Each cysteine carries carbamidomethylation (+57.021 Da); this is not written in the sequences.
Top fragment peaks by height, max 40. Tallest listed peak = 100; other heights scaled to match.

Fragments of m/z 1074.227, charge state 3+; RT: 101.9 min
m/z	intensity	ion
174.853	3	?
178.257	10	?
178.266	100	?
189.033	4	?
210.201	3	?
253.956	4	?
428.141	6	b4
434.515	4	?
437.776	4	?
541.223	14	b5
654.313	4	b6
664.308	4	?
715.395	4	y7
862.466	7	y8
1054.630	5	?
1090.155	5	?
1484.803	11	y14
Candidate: (pyro)-QDSNLIGPEGGVLSSTVVPQVQAVFPEGALTK (prob. 0.60) / something else (prob. 0.40)
Precursor neutral mass: 3219.659 Da

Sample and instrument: Baboons were injected in the striatum with small or large alpha-synuclein proteopathic seeds purified from Parkinson's disease brains to study prion-like spreading in primates. Proteomics of the putamen (local) and entorhinal cortex (distant) was performed to assess temporal and spatial responses to seed injection. Recorded for this sample: organism: Papio (baboon). The protease here was trypsin. Spectra were recorded on Orbitrap Fusion Lumos using HCD fragmentation.